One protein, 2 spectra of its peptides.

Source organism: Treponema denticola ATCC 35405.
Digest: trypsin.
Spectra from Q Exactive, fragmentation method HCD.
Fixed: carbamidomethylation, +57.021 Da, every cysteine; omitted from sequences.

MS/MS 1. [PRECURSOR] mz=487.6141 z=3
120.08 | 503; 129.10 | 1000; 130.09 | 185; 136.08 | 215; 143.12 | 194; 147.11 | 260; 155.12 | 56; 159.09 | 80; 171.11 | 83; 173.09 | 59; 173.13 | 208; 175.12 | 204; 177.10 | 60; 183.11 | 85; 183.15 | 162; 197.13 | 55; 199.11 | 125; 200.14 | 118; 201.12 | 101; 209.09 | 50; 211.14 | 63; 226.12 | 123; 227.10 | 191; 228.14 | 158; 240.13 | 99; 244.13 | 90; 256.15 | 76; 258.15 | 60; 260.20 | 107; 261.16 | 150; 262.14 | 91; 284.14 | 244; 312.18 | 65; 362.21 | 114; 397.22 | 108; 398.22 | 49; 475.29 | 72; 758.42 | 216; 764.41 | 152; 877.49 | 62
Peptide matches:
1. LSGLGFKPWLTNK (confidence 99%)
Fragment annotation: 120.08 immonium F, 129.10 y1-H2O, 130.09 y1-NH3, 147.11 y1, 159.09 immonium W, 173.09 y3-NH3 2+, 173.13 a2, 183.11 b2-H2O, 201.12 b2, 228.14 internal-GLG, 240.13 b3-H2O, 244.13 y2-NH3, 258.15 b3, 261.16 y2, 362.21 y3, 397.22 internal-PWL, 475.29 y4, 758.42 y6

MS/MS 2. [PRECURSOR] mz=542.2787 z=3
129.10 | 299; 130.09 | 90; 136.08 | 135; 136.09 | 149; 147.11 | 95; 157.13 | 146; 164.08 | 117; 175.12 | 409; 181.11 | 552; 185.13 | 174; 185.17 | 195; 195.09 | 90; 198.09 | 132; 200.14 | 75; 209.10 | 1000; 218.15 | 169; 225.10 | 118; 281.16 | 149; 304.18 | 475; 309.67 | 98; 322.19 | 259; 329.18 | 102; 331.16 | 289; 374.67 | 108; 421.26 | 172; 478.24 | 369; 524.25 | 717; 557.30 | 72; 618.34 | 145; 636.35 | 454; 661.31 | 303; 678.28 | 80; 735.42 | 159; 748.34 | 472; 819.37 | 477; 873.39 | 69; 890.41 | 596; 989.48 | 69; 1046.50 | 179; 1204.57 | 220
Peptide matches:
1. HALVGTGVAASHGYER (confidence 99%)
Fragment annotation: 136.08 immonium Y, 157.13 internal-AL-CO, 175.12 y1, 181.11 a2, 185.13 internal-AL, 195.09 internal-HG, 209.10 b2, 225.10 internal-SH, 281.16 b6-H2O 2+, 304.18 b3-H2O, 309.67 b7-H2O 2+, 322.19 b3, 329.18 internal-TGVA, 331.16 y5 2+, 374.67 y6 2+, 421.26 b4, 524.25 y4, 618.34 b7-H2O, 636.35 b7, 735.42 b8, 748.34 y6, 819.37 y7, 873.39 y8-NH3, 890.41 y8, 989.48 y9, 1046.50 y10, 1204.57 y12

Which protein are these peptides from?
Uncharacterized protein (TDE_2439, Q73JP3).

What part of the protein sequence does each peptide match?
LSGLGFKPWLTNK (48-60), HALVGTGVAASHGYER (329-344).

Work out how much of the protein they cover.
A total of 29 of 363 residues (8%).